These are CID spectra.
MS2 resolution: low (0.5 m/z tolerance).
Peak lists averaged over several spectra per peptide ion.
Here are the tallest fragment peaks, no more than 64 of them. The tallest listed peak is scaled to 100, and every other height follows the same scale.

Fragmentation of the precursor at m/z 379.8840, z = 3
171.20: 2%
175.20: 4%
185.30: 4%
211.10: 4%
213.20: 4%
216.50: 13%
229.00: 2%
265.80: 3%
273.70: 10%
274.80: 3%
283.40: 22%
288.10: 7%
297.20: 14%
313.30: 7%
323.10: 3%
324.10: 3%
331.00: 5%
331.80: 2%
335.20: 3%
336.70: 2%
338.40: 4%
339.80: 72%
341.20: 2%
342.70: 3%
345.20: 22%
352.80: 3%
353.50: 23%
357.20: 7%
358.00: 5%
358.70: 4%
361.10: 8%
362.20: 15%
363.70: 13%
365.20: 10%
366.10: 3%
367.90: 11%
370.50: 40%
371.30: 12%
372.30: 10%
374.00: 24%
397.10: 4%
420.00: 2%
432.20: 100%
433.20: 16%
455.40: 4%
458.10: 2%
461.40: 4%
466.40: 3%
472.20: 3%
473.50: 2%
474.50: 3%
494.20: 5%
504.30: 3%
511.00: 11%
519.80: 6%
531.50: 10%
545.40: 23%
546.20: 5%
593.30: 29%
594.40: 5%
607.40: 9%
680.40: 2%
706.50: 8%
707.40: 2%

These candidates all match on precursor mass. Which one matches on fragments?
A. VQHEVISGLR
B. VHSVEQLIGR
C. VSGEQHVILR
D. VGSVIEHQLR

Select A (VQHEVISGLR). Matched ions (b and y): 16 for A, 8 for B, 3 for C and 5 for D.

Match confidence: confident
Peak annotations:
* 432.20 = y4
* 593.30 = b5
* 374.00 = prec-H2O(3+)
* 545.40 = y5
* 345.20 = y3
* 433.20 = y4 isotope
* 297.20 = b5(2+)
* 511.00 = y9-H2O(2+)
* 365.20 = b3
* 519.80 = y9(2+)
* 494.20 = b4
* 594.40 = b5 isotope
* 175.20 = y1
* 211.10 = b2-NH3
* 366.10 = b3 isotope